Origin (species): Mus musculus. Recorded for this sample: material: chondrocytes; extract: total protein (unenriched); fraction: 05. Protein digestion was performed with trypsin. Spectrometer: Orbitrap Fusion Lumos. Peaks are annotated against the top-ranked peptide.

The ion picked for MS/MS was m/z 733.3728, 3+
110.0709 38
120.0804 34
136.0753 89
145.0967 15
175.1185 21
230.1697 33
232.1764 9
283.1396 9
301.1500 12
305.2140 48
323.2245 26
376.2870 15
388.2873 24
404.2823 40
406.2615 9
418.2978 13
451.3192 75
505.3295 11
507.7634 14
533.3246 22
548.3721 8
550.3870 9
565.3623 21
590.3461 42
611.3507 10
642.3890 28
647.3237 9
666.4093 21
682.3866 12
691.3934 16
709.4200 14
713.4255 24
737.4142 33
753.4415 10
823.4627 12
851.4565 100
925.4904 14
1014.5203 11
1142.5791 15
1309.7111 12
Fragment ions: y1 +K(tmtpro) 451.3192, y2 +N 565.3623, y3 +T 666.4093, y4 +S 753.4415, y6 +GN(deam) 925.4904, b1 +(tmtpro)-V 404.2823, b2 +E 533.3246, b3 +G 590.3461, b4 +F 737.4142, b5 +N 851.4565, b6 +Y 1014.5203, b8 +AG 1142.5791, a1 376.2870, a2 505.3295, a4 709.4200, a5 823.4627, Imm-F 120.0804, Imm-Y 136.0753, intact tag 305.2140
Top hit: (tmtpro)-VEGFNYAGMGN(deam)STNK(tmtpro) (confidence 95%)
PTMs: a TMTpro tag on the N-terminus, deamidation on N11 and a TMTpro tag on K15; Calculated mass: 2197.0971 Da; Mass error: -0.2 ppm; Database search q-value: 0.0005; Protein match: ATP-dependent RNA helicase A (Dhx9, O70133); Neutral mass: 2197.097 Da; Residues the ladder does not order: A7-G8, G10-N11